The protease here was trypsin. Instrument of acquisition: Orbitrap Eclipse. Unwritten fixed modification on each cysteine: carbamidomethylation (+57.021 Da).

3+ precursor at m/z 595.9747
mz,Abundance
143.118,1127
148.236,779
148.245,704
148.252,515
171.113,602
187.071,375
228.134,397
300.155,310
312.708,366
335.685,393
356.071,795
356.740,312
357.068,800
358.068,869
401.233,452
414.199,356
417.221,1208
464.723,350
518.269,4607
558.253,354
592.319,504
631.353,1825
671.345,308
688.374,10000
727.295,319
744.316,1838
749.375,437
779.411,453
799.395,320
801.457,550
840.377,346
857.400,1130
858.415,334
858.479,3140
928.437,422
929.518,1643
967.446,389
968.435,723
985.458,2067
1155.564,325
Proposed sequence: ADINSDQIAGIGITNQR
Confidence: secure, 99%
Chemical formula: C73H124N24O28; Precursor mass error: +0.3 ppm; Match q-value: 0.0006; Observed mass: 1784.902 Da; Stretches of unproven order: A1-D2, S5-Q7, N15-R17
Identified fragments:
- 143.118: int. GI-28
- 171.113: int. GI
- 187.071: b2
- 228.134: int. IN
- 300.155: b3
- 335.685: y6-18^2
- 401.233: y7^2
- 414.199: b4
- 417.221: y3
- 518.269: y4
- 631.353: y5
- 671.345: y6-17
- 688.374: y6
- 727.295: b7-17
- 744.316: b7
- 801.457: y7
- 840.377: b8-17
- 857.400: b8
- 858.479: y8
- 928.437: b9
- 929.518: y9
- 967.446: b10-18
- 968.435: b10-17
- 985.458: b10
- 1155.564: b12